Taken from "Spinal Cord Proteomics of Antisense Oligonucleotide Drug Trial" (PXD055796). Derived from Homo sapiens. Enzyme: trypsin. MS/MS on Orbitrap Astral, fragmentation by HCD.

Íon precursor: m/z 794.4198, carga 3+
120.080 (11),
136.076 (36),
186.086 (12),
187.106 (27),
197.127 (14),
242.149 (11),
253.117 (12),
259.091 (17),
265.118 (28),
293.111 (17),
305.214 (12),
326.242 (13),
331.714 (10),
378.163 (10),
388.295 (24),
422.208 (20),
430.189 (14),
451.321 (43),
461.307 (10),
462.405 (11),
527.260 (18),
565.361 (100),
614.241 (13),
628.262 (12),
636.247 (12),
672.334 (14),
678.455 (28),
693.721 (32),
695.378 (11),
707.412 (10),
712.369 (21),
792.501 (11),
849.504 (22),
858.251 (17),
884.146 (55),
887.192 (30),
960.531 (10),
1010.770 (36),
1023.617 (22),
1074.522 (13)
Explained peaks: y1 +K[TMTpro] = 451.321 | y2 +N = 565.361 | y3 +I = 678.455 | y4 +N = 792.501 | y5 +G = 849.504 | b3 +DVY = 378.163 | b5 +EE = 636.247 | y6-NH3 = 960.531 | a2 = 187.106 | int TQAE = 430.189 | imm(Y) = 136.076 | intact tag = 305.214
What it could be:
1. DVYEELLTQAEIQGNINK[TMTpro] (prob. 90%)
Mods: a TMTpro tag on K18; Calculated monoisotopic mass: 2380.2447 Da; Precursor error: -3.0 ppm; Explained intensity: 39%; Species: Homo sapiens; Precursor neutral mass: 2380.238 Da